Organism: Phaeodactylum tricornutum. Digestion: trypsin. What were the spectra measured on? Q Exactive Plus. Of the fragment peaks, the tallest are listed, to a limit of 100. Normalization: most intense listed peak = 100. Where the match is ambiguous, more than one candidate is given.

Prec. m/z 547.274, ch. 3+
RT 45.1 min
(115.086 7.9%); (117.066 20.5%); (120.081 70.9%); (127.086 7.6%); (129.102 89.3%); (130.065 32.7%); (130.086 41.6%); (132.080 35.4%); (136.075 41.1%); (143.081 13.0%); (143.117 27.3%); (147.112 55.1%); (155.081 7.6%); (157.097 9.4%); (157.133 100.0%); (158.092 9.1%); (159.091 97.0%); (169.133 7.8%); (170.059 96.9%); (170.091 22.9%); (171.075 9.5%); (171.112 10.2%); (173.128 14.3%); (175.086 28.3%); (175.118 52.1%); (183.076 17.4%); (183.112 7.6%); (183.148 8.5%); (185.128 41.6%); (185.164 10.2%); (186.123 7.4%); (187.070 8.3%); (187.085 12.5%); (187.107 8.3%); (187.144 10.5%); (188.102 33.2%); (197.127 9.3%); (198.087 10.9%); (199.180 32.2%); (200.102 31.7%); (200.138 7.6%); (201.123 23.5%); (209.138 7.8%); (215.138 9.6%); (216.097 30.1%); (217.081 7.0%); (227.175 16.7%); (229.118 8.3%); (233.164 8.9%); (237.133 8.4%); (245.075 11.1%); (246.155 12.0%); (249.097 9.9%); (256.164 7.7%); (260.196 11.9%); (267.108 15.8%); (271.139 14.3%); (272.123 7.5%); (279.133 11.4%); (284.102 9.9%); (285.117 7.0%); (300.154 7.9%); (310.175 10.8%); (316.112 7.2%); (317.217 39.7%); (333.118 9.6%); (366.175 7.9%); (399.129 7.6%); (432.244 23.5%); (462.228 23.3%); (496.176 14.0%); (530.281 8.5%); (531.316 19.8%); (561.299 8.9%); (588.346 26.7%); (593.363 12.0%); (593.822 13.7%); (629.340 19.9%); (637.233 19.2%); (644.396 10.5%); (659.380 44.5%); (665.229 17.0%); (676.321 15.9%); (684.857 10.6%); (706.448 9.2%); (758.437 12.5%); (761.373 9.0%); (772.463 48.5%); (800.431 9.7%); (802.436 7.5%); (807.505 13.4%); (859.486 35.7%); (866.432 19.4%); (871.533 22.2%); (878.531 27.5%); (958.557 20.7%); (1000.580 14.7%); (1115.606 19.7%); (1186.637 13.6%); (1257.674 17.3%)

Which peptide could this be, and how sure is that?
WNDEHVTNLVDGIK
Confidence in the match: 99%

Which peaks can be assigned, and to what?
159.091: immonium W, 129.102: y1-H2O, 147.112: y1, 130.086: y1-NH3, 317.217: y3, 859.486: y8, 432.244: y4, 958.557: y9, 531.316: y5, 665.229: b5-NH3, 758.437: y7, 260.196: y2, 644.396: y6, 284.102: b2-NH3, 333.118: b5-NH3^2+, 399.129: b3-NH3
Probably co-isolated: AIAQAADEVLAGKLDR, charge 3, m/z 547.64; its peaks: 175.118: y1, 185.128: b2, 256.164: b3, 588.346: y5, 659.380: y6, 772.463: y7, 871.533: y8, 1000.580: y9, 1115.606: y10, 1186.637: y11, 1257.674: y12